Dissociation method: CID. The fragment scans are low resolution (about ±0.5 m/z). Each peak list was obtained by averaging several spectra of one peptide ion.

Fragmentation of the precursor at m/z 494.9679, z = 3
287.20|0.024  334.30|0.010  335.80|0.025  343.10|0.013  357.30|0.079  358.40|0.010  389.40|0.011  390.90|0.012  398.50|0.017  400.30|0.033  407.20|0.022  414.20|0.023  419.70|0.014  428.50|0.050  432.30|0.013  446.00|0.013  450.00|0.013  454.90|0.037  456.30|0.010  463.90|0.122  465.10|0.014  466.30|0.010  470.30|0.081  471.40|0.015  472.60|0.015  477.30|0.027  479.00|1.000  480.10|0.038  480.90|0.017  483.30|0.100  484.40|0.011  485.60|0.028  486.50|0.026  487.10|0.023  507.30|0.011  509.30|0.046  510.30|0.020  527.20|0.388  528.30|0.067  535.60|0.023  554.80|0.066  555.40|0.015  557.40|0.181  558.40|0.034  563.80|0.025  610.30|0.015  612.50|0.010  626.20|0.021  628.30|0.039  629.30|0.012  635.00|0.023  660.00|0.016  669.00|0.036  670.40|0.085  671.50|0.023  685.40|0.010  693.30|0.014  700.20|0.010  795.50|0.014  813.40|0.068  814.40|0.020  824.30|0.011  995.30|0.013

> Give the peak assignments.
[(357.30, "y3"), (470.30, "y4"), (557.40, "y5"), (670.40, "y6"), (335.80, "y6++"), (479.00, "y9++"), (635.00, "y12++"), (414.20, "b4"), (527.20, "b5"), (628.30, "b6"), (813.40, "b8"), (407.20, "b8++"), (463.90, "b9++"), (563.80, "b11++"), (669.00, "b13++"), (509.30, "b5-H2O"), (554.80, "b11-H2O++"), (358.40, "y3 isotope"), (471.40, "y4 isotope"), (510.30, "b5-H2O isotope"), (528.30, "b5 isotope"), (558.40, "y5 isotope"), (629.30, "b6 isotope"), (671.50, "y6 isotope"), (814.40, "b8 isotope")]

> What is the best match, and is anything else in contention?
LTQALTGQLSIPIK
Confidence: 99%

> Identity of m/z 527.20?
The ion at m/z 527.20 is b5, corresponding to the first 5 residues (LTQAL), charge 1+.

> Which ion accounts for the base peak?
The peak at m/z 479.00 belongs to y9++, i.e. the last 9 residues (TGQLSIPIK), charge 2+.

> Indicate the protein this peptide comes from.
Vitellogenin-1 (VTG1, P87498), residues 95 to 108.

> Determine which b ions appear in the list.
b4, b5, b6, b8, b9, b11 and b13.